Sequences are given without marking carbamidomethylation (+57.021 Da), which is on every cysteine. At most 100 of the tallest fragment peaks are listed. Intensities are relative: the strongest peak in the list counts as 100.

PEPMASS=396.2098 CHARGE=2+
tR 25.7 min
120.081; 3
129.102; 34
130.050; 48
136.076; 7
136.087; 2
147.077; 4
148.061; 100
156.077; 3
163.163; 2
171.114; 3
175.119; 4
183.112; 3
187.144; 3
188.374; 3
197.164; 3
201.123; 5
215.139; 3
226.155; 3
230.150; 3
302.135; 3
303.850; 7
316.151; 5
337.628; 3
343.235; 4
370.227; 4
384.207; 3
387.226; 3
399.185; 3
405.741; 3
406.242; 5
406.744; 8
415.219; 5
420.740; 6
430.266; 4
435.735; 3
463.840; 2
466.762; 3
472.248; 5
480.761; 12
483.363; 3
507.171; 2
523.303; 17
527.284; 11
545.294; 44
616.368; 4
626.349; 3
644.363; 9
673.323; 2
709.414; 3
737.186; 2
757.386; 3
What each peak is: 148.061 is y1, 130.050 is y1-H2O, 545.294 is b5, 527.284 is b5-H2O, 644.363 is b6, 415.219 is LSDV internal, 316.151 is LSD internal, 201.123 is LS internal, 430.266 is b4, 616.368 is a6, 343.235 is b3, 302.135 is SDV internal, 215.139 is TL internal, 187.144 is TL-CO internal, 230.150 is b2, 183.112 is LS-H2O internal, 626.349 is b6-H2O
Putative IDs:
- KTLSDVE | 99%
Monoisotopic mass: 790.4072 Da; Precursor error: -2.8 ppm; Bond coverage: 5 of 6; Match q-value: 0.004; Observed mass: 790.405 Da; Cleavage: one end was not made by the enzyme; Stretches of unproven order: K1-T2

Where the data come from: Digestion: Asp-N. Spectra from Orbitrap Exploris 480, fragmentation method HCD.